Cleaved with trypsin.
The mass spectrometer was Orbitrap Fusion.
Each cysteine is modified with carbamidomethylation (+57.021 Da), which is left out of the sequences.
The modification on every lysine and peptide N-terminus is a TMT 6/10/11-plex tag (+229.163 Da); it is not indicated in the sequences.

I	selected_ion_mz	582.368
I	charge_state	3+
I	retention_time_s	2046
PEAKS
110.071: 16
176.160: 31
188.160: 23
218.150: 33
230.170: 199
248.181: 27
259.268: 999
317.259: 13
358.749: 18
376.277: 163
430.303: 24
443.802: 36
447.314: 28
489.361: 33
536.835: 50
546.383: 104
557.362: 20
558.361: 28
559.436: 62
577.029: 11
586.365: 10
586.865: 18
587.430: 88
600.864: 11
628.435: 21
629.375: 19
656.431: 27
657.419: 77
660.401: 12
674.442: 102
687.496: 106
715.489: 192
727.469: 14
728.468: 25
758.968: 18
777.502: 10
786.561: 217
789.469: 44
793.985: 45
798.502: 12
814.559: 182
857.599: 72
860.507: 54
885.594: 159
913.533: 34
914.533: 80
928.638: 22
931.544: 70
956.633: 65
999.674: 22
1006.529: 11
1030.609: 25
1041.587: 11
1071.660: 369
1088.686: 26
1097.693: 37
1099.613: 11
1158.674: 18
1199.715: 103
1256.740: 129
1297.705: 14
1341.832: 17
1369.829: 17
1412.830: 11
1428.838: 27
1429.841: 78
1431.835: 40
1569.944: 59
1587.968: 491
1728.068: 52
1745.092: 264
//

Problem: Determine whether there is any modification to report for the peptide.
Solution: No reportable modification.

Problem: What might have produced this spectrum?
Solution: KQVAADQGIK
ID confidence: 0.99

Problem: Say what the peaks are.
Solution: {"230.170": "intact tag", "376.277": "y1", "489.361": "y2", "546.383": "y3", "559.436": "a1", "587.430": "b1", "656.431": "y4-H2O", "657.419": "y4-NH3", "674.442": "y4", "687.496": "a2", "715.489": "b2", "786.561": "a3", "789.469": "y5", "814.559": "b3", "857.599": "a4", "860.507": "y6", "885.594": "b4", "913.533": "y7-H2O", "928.638": "a5", "931.544": "y7", "956.633": "b5", "1030.609": "y8", "1071.660": "b6", "1158.674": "y9", "1199.715": "b7", "1256.740": "b8", "1341.832": "a9", "1369.829": "b9", "1745.092": "parent"}

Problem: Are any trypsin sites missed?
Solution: Count: 1. Location: after K1.

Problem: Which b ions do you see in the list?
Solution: b1, b2, b3, b4, b5, b6, b7, b8 and b9.

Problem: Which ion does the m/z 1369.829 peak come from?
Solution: The identity of the m/z 1369.829 peak is b9: the first 9 residues (KQVAADQGI), charge 1+.